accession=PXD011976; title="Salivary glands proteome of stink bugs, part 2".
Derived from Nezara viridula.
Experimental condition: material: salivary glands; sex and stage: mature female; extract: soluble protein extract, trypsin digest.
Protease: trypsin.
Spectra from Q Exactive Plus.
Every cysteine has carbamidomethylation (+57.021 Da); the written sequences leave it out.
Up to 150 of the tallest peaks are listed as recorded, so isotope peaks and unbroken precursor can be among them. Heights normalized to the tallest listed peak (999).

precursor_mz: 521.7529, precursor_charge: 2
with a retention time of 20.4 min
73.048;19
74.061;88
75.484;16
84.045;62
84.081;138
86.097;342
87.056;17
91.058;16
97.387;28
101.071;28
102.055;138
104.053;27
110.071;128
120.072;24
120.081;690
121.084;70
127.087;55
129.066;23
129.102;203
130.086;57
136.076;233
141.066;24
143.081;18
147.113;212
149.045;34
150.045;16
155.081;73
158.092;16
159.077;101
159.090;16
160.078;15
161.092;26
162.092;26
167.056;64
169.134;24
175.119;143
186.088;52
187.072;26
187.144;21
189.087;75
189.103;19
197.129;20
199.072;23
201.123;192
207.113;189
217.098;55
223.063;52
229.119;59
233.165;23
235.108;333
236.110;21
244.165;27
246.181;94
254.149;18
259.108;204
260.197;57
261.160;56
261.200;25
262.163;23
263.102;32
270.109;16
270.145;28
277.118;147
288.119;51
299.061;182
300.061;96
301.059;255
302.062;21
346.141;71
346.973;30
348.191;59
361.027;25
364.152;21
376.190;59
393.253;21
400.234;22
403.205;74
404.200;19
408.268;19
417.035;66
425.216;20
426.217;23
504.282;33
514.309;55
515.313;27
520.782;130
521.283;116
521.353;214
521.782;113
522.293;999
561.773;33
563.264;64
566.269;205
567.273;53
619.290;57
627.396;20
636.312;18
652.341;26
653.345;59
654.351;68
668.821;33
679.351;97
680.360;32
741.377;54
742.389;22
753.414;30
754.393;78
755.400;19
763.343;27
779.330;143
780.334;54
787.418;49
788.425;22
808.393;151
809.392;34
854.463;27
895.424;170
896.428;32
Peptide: FSELYNNR (firm)
Mods: none; Formula: C46H67N13O15; Bonds covered: 6 of 7; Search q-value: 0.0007; Protein match: Nucleosome assembly protein 1-like 4 (NEZAVI_LOCUS3633, A0A9P0EA57); Precursor neutral mass: 1041.491 Da; Order taken from the database: none
Fragment matches: 84.045 imm. E-18, 86.097 imm. L/I, 87.056 imm. N, 102.055 imm. E, 120.081 imm. F, 121.084 imm. F 13C, 136.076 imm. Y, 158.092 y1-17, 175.119 y1, 207.113 a2, 217.098 b2-18, 235.108 b2, 236.110 b2 13C, 346.141 b3-18, 364.152 b3, 403.205 y3, 566.269 y4, 567.273 y4 13C, 679.351 y5, 680.360 y5 13C, 808.393 y6, 809.392 y6 13C, 895.424 y7, 896.428 y7 13C